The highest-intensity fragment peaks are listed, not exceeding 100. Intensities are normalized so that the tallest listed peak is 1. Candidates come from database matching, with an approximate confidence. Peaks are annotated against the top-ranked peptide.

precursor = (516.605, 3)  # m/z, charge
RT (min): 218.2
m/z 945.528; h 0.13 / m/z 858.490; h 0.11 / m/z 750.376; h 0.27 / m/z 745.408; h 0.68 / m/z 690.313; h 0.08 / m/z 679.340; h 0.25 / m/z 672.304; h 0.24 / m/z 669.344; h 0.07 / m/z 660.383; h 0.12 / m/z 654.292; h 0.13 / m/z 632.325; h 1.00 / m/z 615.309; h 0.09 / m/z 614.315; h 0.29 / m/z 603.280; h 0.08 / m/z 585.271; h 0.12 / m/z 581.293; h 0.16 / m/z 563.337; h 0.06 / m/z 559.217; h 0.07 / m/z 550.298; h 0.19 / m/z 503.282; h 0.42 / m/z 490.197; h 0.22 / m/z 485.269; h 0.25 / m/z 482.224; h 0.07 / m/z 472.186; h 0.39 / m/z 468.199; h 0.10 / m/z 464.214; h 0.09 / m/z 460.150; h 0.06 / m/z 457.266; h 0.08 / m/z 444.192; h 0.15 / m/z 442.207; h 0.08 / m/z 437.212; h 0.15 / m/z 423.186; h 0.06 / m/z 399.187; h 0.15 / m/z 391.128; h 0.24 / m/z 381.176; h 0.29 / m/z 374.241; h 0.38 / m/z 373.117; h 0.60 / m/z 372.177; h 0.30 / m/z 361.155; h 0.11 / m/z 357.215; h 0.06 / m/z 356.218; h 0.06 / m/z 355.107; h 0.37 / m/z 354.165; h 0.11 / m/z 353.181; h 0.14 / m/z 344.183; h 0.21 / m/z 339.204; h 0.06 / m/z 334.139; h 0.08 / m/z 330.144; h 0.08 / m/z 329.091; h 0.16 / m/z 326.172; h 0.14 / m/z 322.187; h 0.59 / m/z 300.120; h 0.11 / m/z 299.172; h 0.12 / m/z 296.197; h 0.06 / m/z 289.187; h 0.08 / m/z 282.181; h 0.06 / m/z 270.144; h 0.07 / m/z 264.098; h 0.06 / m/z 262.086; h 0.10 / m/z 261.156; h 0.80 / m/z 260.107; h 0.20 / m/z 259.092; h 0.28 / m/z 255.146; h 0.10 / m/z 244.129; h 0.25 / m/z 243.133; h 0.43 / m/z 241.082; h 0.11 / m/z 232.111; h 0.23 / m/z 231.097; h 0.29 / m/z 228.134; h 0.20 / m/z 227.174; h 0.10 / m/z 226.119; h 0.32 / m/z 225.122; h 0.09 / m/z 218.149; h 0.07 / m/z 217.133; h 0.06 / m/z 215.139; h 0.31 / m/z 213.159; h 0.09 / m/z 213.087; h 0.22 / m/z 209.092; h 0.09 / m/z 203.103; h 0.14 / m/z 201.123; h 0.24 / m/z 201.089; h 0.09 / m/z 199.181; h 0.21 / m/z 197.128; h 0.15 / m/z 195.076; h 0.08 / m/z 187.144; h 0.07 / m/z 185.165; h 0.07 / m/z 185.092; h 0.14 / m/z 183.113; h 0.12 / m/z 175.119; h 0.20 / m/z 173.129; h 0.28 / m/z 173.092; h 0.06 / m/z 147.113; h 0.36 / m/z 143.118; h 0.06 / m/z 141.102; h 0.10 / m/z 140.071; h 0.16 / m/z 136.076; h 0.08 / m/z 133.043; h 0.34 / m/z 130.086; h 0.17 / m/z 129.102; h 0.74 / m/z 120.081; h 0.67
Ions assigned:
m/z 147.113: y1+ +K
m/z 261.156: y2+ +N
m/z 374.241: y3+ +L
m/z 503.282: y4+ +E
m/z 632.325: y5+ +E
m/z 745.408: y6+ +L
m/z 858.490: y7+ +L
m/z 945.528: y8+ +S
m/z 231.097: b2+ +ET
m/z 391.128: b3+ +C(cam)
m/z 490.197: b4+ +V
m/z 603.280: b5+ +L
m/z 690.313: b6+ +S
m/z 129.102: y1-H2O+
m/z 130.086: y1-NH3+
m/z 244.129: y2-NH3+
m/z 357.215: y3-NH3+
m/z 485.269: y4-H2O+
m/z 614.315: y5-H2O+
m/z 213.087: b2-H2O+
m/z 373.117: b3-H2O+
m/z 472.186: b4-H2O+
m/z 585.271: b5-H2O+
m/z 672.304: b6-H2O+
m/z 203.103: a2+
m/z 354.165: internal LEE-H2O
m/z 356.218: internal LLE
m/z 361.155: internal TC(cam)V
m/z 372.177: internal LEE
m/z 133.043: imm C(cam)
Proposed peptide: ETC(cam)VLSLLEELNK
Est. probability: 99%
Explained intensity: 46%
Cleavages seen: 11 of 12
Source protein: Adhesion G-protein coupled receptor F1 (ADGRF1, Q5T601)
Protein positions: 297-309
Protein's organism: Homo sapiens
Observed mass: 1546.793 Da

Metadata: Origin (species): Homo sapiens. The protease here was trypsin. These are HCD spectra.